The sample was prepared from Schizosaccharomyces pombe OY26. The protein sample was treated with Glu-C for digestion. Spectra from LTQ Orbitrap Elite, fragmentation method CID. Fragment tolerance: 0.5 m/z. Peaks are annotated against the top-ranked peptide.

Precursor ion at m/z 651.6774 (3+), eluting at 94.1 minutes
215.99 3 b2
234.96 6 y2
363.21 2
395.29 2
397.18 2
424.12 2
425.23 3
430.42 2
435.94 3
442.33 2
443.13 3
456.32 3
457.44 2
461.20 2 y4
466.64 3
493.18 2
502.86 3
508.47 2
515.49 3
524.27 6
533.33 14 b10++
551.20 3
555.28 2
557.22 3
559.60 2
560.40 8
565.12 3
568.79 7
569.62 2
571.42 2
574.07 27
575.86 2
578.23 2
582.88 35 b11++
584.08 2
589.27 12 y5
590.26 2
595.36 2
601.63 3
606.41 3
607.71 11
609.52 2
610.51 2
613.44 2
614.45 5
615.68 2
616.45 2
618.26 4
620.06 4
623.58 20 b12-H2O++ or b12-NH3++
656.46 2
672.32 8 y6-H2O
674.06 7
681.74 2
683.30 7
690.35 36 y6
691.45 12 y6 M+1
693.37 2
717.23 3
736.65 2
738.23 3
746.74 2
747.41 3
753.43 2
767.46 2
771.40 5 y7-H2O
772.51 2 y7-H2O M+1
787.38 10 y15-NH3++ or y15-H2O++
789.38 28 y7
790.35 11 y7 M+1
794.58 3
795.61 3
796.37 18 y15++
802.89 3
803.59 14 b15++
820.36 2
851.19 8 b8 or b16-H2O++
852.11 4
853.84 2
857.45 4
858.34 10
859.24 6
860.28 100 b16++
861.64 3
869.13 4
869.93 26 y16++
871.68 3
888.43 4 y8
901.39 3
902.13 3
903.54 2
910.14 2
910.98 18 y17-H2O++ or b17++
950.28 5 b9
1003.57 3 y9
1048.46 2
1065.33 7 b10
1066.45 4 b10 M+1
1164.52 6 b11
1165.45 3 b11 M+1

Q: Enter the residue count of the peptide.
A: It contains 18 residues.

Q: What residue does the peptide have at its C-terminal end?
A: Aspartate, written D.

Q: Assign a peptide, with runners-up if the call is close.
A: NTFGTSKDVDVVTKILTD (very high)

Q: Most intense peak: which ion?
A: Peak m/z 860.28 -> b16++: the first 16 residues (NTFGTSKDVDVVTKIL), charge 2+.